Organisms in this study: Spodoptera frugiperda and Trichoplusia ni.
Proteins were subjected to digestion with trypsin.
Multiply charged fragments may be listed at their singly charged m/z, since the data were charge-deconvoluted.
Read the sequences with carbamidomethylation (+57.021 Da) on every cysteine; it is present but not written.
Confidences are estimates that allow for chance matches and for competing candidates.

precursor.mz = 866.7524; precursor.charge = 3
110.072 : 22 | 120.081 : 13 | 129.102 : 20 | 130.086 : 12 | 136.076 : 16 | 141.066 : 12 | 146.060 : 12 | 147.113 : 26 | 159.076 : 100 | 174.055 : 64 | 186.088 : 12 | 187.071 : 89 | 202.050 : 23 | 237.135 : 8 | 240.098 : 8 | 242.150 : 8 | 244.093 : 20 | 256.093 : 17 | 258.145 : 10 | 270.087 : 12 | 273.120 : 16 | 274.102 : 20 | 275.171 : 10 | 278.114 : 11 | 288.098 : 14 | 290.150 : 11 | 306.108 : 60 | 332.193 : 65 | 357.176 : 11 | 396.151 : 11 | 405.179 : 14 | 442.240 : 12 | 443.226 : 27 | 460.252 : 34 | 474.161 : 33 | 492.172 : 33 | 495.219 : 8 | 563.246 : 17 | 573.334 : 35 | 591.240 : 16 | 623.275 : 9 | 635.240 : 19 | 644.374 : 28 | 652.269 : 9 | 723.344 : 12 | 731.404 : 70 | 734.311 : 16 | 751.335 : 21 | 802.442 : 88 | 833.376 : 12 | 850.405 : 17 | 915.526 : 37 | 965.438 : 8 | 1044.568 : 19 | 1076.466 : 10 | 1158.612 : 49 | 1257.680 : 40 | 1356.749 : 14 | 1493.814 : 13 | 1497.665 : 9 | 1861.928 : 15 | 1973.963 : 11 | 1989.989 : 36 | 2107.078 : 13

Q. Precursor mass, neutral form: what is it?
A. Applying (m/z − 1.00728) × 3 yields 2597.235 Da.

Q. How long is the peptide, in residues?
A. Residue count: 23.

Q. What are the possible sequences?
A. DASW[Dioxidation]VQQEEHVVNELASALQGQK
P(correct): 90%
Alternatives: none

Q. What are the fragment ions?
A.
110.072: imm. H
129.102: y1-H2O
130.086: y1-NH3
147.113: y1
159.076: a2
186.088: QG internal
187.071: b2
237.135: HV internal
242.150: LQ internal
244.093: NE internal
256.093: b3-H2O
258.145: y2-NH3
274.102: b3
275.171: y2
278.114: SW[Dioxidation]-CO internal
288.098: SW[Dioxidation]-H2O internal
306.108: SW[Dioxidation] internal
332.193: y3
357.176: NEL internal
396.151: EEH internal
405.179: SW[Dioxidation]V internal
442.240: y4-H2O
443.226: y4-NH3
460.252: y4
474.161: b4-H2O
492.172: b4
495.219: EEHV internal
563.246: a5
573.334: y5
591.240: b5
644.374: y6
731.404: y7
802.442: y8
915.526: y9
1044.568: y10
1158.612: y11
1257.680: y12
1356.749: y13
1493.814: y14
1861.928: y17-H2O
1989.989: y18-H2O
2107.078: y19

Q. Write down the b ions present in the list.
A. b2, b3, b4 and b5.

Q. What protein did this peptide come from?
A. Dihydropteridine reductase (LOC118266284, A0A9R0EI70, Spodoptera frugiperda), residues 50 to 72 (not unique: other genes encoding it, 1).

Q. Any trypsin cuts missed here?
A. No site was missed.